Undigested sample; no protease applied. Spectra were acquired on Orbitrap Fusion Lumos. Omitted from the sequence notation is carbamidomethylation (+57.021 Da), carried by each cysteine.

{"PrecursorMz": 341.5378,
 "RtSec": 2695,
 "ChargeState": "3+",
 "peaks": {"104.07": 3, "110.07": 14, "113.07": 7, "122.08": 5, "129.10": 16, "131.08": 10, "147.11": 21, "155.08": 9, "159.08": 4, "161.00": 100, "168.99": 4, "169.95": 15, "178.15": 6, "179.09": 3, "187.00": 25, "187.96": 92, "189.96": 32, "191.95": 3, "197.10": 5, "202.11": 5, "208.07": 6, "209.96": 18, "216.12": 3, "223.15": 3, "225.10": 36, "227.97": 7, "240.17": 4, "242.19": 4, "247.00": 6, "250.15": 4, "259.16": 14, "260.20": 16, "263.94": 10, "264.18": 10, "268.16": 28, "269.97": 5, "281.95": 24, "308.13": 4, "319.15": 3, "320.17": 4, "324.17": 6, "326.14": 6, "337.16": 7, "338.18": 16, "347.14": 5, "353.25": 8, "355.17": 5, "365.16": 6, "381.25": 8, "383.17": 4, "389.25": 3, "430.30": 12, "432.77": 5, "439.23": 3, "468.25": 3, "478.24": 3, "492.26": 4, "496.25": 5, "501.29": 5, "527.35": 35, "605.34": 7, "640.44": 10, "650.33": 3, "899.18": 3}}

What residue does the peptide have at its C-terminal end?
The residue is lysine (K).

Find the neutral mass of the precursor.
By the relation M = (m/z − 1.00728) × 3, M is 1021.592 Da.

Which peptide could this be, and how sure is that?
GTSHLPGLLK (0.99)

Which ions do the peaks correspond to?
m/z 110.07: immonium H
m/z 129.10: y1-18
m/z 131.08: a2
m/z 147.11: y1
m/z 159.08: b2
m/z 242.19: y2-18
m/z 260.20: y2
m/z 264.18: y5^2
m/z 268.16: int(LPG)
m/z 308.13: int(TSH-18)
m/z 320.17: int(SHL-18)
m/z 326.14: int(TSH)
m/z 338.18: int(SHL)
m/z 355.17: a4
m/z 365.16: b4-18
m/z 381.25: int(LPGL)
m/z 383.17: b4
m/z 389.25: y7^2
m/z 430.30: y4
m/z 432.77: y8^2
m/z 439.23: int(TSHL)
m/z 468.25: a5
m/z 478.24: b5-18
m/z 496.25: b5
m/z 527.35: y5
m/z 640.44: y6
m/z 650.33: b7

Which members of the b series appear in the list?
b2, b4, b5 and b7.